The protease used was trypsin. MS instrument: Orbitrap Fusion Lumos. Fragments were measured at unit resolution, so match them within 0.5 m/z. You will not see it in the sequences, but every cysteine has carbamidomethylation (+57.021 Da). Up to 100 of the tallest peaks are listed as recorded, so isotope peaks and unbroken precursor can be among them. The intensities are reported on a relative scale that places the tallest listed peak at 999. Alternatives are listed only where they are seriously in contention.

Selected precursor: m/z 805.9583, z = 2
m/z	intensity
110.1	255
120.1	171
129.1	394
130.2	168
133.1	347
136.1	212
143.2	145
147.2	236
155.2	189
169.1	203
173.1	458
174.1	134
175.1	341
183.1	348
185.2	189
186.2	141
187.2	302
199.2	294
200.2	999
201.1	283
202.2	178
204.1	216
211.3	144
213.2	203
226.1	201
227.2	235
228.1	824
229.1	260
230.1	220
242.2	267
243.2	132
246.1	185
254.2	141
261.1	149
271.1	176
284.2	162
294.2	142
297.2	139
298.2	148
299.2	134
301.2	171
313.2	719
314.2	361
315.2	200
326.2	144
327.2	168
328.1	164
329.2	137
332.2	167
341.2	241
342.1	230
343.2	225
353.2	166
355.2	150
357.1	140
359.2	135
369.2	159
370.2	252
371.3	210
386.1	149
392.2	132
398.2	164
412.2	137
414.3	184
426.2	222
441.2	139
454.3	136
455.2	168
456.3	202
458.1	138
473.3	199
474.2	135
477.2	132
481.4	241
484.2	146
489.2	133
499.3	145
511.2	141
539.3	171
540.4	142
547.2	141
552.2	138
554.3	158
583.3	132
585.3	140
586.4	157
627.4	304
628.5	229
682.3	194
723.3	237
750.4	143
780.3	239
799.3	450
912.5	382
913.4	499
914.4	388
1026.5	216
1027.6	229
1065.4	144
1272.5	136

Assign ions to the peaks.
y1 at 147.2, y2 at 246.1, y4 at 414.3, y6 at 627.4, y9 at 912.5, b2 at 228.1, b3 at 341.2, b4 at 455.2, b5 at 586.4, y1-H2O at 129.1, y5-H2O at 552.2, b6-NH3 at 682.3, a2 at 200.2, a3 at 313.2

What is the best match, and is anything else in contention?
INLNMIGLDGRPAVK
Certainty: 98%

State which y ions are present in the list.
y1, y2, y4, y6 and y9.